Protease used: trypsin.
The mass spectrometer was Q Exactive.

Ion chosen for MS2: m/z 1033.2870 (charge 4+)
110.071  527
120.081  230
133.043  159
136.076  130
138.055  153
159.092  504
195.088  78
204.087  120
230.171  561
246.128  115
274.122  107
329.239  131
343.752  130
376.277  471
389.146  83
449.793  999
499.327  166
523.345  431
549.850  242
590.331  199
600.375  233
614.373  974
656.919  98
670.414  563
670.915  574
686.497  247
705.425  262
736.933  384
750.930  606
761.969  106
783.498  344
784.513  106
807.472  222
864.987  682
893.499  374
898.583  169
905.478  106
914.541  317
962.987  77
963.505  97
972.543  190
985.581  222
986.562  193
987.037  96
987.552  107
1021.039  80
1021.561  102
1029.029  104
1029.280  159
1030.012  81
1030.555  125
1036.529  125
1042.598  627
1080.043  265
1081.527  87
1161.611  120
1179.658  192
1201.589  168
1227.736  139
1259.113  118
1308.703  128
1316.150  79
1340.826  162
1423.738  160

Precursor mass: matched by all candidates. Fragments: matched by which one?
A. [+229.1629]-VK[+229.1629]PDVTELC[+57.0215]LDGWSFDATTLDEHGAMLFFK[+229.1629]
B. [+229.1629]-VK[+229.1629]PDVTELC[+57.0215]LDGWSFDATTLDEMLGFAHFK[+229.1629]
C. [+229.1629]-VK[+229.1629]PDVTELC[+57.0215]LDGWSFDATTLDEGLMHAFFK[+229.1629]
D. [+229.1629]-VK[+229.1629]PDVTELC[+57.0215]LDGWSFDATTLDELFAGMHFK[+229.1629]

A, sequence [+229.1629]-VK[+229.1629]PDVTELC[+57.0215]LDGWSFDATTLDEHGAMLFFK[+229.1629].

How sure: confident
Assignments: imm H 110.071, imm F 120.081, imm C(cam) 133.043, imm W 159.092, HG internal 195.088, intact tag 230.171, LC[+57.0215]-CO internal 246.128, LC[+57.0215] internal 274.122, b1 329.239, b2 2+ 343.752, y1 376.277, b4 2+ 449.793, b5 2+ 499.327, y2 523.345, b6 2+ 549.850, y8 2+ 590.331, b7 2+ 614.373, y3 670.414, b8 2+ 670.915, b2 686.497, b9 2+ 750.930, y4 783.498, b10 2+ 807.472, b11 2+ 864.987, b12 2+ 893.499, b4 898.583, y14 2+ 905.478, y5 914.541, y15 2+ 962.987, y6 985.581, b14-H2O 2+ 1021.039, precursor-NH3 4+ 1029.029, precursor-NH3 4+ M+1 1029.280, y16 2+ 1036.529, y7 1042.598, y17 2+ 1080.043, y8 1179.658, y19 2+ 1201.589, b7 1227.736, y20 2+ 1259.113, y9 1308.703, b8 1340.826, y10 1423.738